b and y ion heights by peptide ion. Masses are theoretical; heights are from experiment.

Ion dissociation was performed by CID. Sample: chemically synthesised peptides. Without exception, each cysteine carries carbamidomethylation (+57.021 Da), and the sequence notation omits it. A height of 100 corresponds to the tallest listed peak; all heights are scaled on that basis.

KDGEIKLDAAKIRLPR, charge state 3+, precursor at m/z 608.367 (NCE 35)
462.809 = 100 [y8 2+]
790.486 = 89 [y14 2+]
847.999 = 69 [y15 2+]
697.454 = 53 [y12 2+]
640.912 = 53 [y11 2+]
576.864 = 46 [y10 2+]
899.483 = 16 [b8]
520.322 = 12 [y9 2+]
761.975 = 9 [y13 2+]
924.610 = 8 [y8]
521.282 = 7 [b10 2+]
543.277 = 6 [b5]
641.872 = 6 [b12 2+]
671.372 = 5 [b6]
824.991 = 5 [b15 2+]
654.441 = 5 [y5]
385.256 = 5 [y3]
585.330 = 5 [b11 2+]
244.129 = 5 [b2]
782.536 = 4 [y6]
272.142 = 4 [b5 2+]
272.172 = 4 [y2]
430.193 = 4 [b4]
541.357 = 4 [y4]
784.456 = 4 [b7]
853.573 = 4 [y7]
776.464 = 3 [b14 2+]
427.290 = 3 [y7 2+]
1041.557 = 3 [b10]
719.922 = 3 [b13 2+]
450.245 = 2 [b8 2+]
175.119 = 2 [y1]
391.772 = 2 [y6 2+]
327.724 = 1 [y5 2+]
301.151 = 1 [b3]
970.520 = 1 [b9]
271.182 = 1 [y4 2+]
1039.637 = 1 [y9]
1169.652 = 1 [b11]
336.190 = 1 [b6 2+]
1152.721 = 1 [y10]
193.132 = 1 [y3 2+]

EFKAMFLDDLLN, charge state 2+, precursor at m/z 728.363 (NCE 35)
849.435 = 100 [y7]
662.336 = 90 [b11 2+]
589.283 = 59 [y5]
1210.581 = 48 [b10]
607.291 = 42 [b5]
605.794 = 34 [b10 2+]
867.443 = 30 [b7]
982.470 = 25 [b8]
754.359 = 23 [b6]
702.367 = 20 [y6]
1097.497 = 18 [b9]
590.308 = 17 [y10 2+]
1323.665 = 9 [b11]
549.252 = 8 [b9 2+]
476.250 = 7 [b4]
1051.513 = 7 [y9]
405.213 = 6 [b3]
1179.608 = 6 [y10]
663.842 = 5 [y11 2+]
246.145 = 5 [y2]
980.476 = 5 [y8]
474.256 = 4 [y4]
359.229 = 2 [y3]
277.118 = 2 [b2]
1326.676 = 1 [y11]
434.225 = 1 [b7 2+]

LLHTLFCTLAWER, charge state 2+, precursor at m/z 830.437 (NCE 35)
717.353 = 100 [y11 2+]
1082.509 = 87 [y8]
1296.641 = 43 [y10]
1195.593 = 35 [y9]
935.440 = 31 [y7]
561.278 = 24 [y4]
578.366 = 20 [b5]
490.241 = 18 [y3]
725.434 = 16 [b6]
1170.634 = 15 [b10]
775.410 = 15 [y6]
1099.597 = 12 [b9]
364.234 = 11 [b3]
674.362 = 8 [y5]
465.282 = 8 [b4]
773.895 = 8 [y12 2+]
1356.713 = 8 [b11]
885.465 = 8 [b7]
1485.756 = 5 [b12]
986.513 = 5 [b8]
550.302 = 5 [b9 2+]
1433.699 = 4 [y11]
304.162 = 3 [y2]
743.382 = 3 [b12 2+]
468.224 = 1 [y7 2+]
598.300 = 1 [y9 2+]
443.236 = 1 [b7 2+]
363.221 = 1 [b6 2+]

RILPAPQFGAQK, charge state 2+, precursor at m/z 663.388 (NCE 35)
551.366 = 100 [b5]
776.478 = 71 [b7]
775.410 = 53 [y7]
1051.605 = 52 [b10]
383.277 = 48 [b3]
943.500 = 47 [y9]
1179.663 = 37 [b11]
550.298 = 29 [y5]
923.546 = 28 [b8]
490.787 = 23 [b9 2+]
980.568 = 20 [b9]
403.230 = 20 [y4]
526.306 = 10 [b10 2+]
462.277 = 10 [b8 2+]
270.192 = 7 [b2]
1056.584 = 7 [y10]
346.208 = 7 [y3]
275.171 = 6 [y2]
1169.668 = 6 [y11]
648.419 = 6 [b6]
480.329 = 4 [b4]
590.335 = 4 [b11 2+]
388.742 = 4 [b7 2+]
846.447 = 3 [y8]
678.357 = 2 [y6]
324.713 = 2 [b6 2+]
528.795 = 1 [y10 2+]
472.253 = 1 [y9 2+]
585.338 = 1 [y11 2+]